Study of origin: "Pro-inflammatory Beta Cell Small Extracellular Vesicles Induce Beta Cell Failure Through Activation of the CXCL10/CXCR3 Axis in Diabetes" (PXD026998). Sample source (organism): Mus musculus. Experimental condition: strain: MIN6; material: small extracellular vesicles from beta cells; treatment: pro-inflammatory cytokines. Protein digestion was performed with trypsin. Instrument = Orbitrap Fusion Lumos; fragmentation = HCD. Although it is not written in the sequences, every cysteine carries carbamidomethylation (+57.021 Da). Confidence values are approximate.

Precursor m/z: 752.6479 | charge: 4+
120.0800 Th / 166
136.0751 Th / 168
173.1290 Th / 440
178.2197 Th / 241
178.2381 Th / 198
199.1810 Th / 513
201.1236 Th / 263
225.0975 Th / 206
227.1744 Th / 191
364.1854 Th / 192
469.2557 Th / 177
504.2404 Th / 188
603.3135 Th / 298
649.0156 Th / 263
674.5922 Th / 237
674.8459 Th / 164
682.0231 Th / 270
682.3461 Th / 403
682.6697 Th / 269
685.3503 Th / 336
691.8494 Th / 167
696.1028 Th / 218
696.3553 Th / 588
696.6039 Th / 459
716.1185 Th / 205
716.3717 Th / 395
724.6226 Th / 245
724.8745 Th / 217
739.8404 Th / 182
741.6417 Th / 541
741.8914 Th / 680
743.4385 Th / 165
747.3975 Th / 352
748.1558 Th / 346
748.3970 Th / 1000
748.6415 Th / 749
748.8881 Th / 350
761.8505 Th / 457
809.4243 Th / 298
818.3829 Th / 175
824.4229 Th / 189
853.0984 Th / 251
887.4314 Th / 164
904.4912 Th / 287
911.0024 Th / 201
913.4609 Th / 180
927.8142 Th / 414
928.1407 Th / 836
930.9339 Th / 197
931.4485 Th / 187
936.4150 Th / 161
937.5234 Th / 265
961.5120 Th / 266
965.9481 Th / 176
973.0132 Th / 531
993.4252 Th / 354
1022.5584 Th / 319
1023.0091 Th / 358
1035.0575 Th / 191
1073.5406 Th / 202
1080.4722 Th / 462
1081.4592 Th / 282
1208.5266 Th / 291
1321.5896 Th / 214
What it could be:
- LLSHSLLVTLASHLPSDFTPAVHASLDK plus a calcium ion in place of two protons (+37.947 Da), site not determined | doubtful, 35%
Measured neutral mass: 3006.562 Da
Peak annotations: 469.26 y9++ | 761.85 y14++ | 818.38 y15++ | 965.95 y18++ | 853.10 y24+++ | 696.10 y26++++ | 227.17 b2 | 743.44 b14++ | 199.18 a2 | 120.08 imm(F) | 696.36 y26++++ isotope | 696.60 y26++++ 2nd isotope